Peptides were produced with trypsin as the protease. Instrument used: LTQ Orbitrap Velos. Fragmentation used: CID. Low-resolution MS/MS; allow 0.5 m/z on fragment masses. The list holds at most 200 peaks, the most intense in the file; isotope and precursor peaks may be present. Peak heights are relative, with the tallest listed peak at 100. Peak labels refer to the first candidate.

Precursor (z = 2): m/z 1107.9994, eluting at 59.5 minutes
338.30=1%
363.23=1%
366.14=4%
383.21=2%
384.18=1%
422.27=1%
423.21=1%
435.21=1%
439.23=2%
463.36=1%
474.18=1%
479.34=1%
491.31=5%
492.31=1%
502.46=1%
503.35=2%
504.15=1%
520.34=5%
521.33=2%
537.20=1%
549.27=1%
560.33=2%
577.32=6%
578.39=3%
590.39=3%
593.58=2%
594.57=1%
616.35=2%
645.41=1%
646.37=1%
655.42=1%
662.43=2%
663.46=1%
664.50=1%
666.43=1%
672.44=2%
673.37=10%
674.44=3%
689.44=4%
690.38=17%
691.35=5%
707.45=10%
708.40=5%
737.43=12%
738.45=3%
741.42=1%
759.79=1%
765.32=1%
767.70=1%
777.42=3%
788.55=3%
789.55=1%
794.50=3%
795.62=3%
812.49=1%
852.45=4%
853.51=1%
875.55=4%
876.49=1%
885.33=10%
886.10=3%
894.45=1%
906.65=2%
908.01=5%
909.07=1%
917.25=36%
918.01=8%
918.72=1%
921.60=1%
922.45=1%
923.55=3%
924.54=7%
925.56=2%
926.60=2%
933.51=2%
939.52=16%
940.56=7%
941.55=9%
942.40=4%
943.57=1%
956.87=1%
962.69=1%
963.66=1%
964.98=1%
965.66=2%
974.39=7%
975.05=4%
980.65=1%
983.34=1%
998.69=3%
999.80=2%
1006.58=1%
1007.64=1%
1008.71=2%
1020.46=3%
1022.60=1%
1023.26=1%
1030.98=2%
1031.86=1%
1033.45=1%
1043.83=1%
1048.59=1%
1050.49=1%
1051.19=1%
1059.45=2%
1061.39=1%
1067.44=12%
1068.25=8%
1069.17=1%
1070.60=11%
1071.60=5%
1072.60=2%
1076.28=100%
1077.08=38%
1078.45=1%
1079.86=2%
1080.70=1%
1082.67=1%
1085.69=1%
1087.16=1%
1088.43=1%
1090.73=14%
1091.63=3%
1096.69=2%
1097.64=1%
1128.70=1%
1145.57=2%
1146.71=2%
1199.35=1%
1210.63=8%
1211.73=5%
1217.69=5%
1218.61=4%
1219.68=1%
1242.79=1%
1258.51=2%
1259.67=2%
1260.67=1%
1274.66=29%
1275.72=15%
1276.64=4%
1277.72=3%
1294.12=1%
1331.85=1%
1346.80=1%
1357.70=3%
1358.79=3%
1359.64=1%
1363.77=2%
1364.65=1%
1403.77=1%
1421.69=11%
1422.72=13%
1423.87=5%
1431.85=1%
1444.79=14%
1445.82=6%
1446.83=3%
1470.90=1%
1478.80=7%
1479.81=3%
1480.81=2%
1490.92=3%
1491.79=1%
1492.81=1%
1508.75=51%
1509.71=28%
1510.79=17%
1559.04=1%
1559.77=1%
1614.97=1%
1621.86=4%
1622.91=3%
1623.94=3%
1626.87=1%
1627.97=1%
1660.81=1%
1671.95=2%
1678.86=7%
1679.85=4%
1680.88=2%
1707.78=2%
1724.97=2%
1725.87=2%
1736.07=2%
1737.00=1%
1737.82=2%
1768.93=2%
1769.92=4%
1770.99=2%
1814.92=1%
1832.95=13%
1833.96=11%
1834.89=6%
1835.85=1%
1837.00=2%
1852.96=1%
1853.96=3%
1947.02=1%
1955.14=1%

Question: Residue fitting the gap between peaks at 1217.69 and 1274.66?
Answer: The gap is 56.97, which matches glycine (G), residue mass 57.02.

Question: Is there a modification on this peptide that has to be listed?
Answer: Yes. Reportable: oxidation on M16.

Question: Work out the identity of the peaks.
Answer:
1508.75,y13
917.25,y17++
1274.66,y11
1509.71,y13 M+1
690.38,b8-NH3
939.52,y8
1275.72,y11 M+1
1832.95,y17
737.43,y6
1833.96,y17 M+1
1421.69,y12
1070.60,y9
707.45,b8
941.55,b10
1478.80,b15
924.54,b10-NH3
1678.86,y15
940.56,y8 M+1
577.32,b7-NH3
708.40,b8 M+1
691.35,b8-NH3 M+1
520.34,b6-NH3
1217.69,y10
1071.60,y9 M+1
491.31,y4
1621.86,y14
852.45,y7
942.40,b10 M+1
1276.64,b13
1218.61,y10 M+1
366.14,b4-NH3
689.44,b8-H2O
1679.85,y15 M+1
1277.72,b13 M+1
1479.81,b15 M+1
794.50,b9
738.45,y6 M+1
590.39,y5
777.42,b9-NH3
998.69,b11
1622.91,y14 M+1
923.55,b10-H2O
1363.77,b14
925.56,b10-NH3 M+1
999.80,b11 M+1
853.51,y7 M+1
492.31,y4 M+1
1364.65,b14 M+1

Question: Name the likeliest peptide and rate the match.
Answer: GPNNPGGISFGFMSDM[Oxidation]VQTSR
Confidence: 99%

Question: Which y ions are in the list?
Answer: y4, y5, y6, y7, y8, y9, y10, y11, y12, y13, y14, y15 and y17.